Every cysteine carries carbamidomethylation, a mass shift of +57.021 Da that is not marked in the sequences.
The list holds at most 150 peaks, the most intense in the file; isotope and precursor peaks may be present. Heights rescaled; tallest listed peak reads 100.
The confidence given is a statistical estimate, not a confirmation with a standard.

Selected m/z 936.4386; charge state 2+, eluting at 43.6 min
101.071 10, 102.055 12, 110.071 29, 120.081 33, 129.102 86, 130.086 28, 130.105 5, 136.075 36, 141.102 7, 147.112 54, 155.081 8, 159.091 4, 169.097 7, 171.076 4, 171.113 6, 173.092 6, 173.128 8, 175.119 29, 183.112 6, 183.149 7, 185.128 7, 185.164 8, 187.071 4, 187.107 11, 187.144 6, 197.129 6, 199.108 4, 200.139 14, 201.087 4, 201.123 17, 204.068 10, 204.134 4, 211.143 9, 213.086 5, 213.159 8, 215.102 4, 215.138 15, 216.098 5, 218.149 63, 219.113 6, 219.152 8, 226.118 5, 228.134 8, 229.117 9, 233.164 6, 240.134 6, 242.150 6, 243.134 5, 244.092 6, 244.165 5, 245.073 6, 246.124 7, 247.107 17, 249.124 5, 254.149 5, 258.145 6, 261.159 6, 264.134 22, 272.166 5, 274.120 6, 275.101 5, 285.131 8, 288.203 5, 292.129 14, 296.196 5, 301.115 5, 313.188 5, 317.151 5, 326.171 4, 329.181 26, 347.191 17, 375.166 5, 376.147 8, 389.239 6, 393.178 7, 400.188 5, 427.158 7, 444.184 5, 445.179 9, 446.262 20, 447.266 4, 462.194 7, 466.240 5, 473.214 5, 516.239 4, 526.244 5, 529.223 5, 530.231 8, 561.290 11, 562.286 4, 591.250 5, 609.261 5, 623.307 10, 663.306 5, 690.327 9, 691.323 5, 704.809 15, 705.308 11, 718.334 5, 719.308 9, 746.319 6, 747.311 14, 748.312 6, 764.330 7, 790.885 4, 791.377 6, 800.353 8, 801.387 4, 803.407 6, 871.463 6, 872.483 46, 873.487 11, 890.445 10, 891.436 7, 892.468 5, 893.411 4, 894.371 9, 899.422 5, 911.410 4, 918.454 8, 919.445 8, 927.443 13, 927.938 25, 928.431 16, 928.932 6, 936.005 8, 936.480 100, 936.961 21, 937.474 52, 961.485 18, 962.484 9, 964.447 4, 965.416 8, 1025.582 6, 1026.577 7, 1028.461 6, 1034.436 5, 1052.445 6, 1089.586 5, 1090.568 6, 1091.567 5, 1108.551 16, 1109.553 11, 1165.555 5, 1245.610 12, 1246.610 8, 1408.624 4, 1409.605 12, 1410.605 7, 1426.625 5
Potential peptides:
* QYTSFHFASLEDVQ[Deamidated]AK (confidence 99%)
PTMs: deamidation on Q14 | Protein match: Serpin B3 (SERPINB3, P29508) | Protein's organism: Homo sapiens | Residues whose order the peaks leave open: Q1-Y2, S4-F5
Explained peaks: {"147.112": "y1+", "218.149": "y2+", "347.191": "y3+", "446.262": "y4+", "561.290": "y5+", "690.327": "y6+", "803.407": "y7+", "890.445": "y8+", "961.485": "y9+", "1108.551": "y10+", "1245.610": "y11+", "623.307": "y11++", "790.885": "y14++", "292.129": "b2+", "393.178": "b3+", "764.330": "b6+", "911.410": "b7+", "1426.625": "b12+", "129.102": "y1-H2O+", "130.086": "y1-NH3+", "200.139": "y2-H2O+", "201.123": "y2-NH3+", "329.181": "y3-H2O+", "274.120": "b2-H2O+", "275.101": "b2-NH3+", "375.166": "b3-H2O+", "376.147": "b3-NH3+", "462.194": "b4-H2O+", "609.261": "b5-H2O+", "746.319": "b6-H2O+", "747.311": "b6-NH3+", "894.371": "b7-NH3+", "965.416": "b8-NH3+", "1052.445": "b9-NH3+", "1408.624": "b12-H2O+", "1409.605": "b12-NH3+", "704.809": "b12-H2O++", "101.071": "a1+", "264.134": "a2+", "927.443": "prec-H2O++", "927.938": "prec-NH3++", "173.092": "internal-Q[Deamidated]A-CO", "187.107": "internal-DV-CO", "201.087": "internal-Q[Deamidated]A", "215.102": "internal-DV", "215.138": "internal-LE-CO", "219.113": "internal-FA", "229.117": "internal-VQ[Deamidated]", "243.134": "internal-LE", "473.214": "internal-TSFH", "102.055": "imm. E", "110.071": "imm. H", "120.081": "imm. F", "136.075": "imm. Y", "130.105": "y1-H2O+ iso1", "219.152": "y2+ iso1", "447.266": "y4+ iso1", "705.308": "b12-H2O++ iso1", "748.312": "b6-NH3+ iso1", "962.484": "y9+ iso1", "1109.553": "y10+ iso1", "1246.610": "y11+ iso1", "1410.605": "b12-NH3+ iso1"}

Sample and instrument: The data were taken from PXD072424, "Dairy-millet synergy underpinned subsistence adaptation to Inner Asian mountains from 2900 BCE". The origin of the sample is Homo sapiens. Cleaved with trypsin. Recorded on Q Exactive HF.